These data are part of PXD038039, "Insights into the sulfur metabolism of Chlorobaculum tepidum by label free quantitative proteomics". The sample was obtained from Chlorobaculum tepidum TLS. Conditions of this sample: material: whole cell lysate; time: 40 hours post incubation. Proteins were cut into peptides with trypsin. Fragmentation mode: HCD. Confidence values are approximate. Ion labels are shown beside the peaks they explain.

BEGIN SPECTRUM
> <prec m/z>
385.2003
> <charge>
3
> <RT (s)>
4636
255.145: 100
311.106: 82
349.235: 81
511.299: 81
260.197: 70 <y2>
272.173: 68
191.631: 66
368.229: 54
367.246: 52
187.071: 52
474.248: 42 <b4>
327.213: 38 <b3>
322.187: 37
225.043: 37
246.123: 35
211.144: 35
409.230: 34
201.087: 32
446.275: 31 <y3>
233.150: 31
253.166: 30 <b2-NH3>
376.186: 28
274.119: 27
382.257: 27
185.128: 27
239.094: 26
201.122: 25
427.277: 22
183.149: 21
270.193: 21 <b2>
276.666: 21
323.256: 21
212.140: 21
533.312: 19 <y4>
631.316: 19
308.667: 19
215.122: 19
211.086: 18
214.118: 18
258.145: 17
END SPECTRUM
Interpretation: LRGM[Oxidation]M[Oxidation]SWLK
ID confidence: confident, 99%
Molecular formula: C50H84N14O13S2
Calculated mass: 1152.5784 Da
Precursor error: +0.6 ppm
Protein's organism: Chlorobaculum tepidum
Order not fixed by the main ion series: L1-R2, L8-K9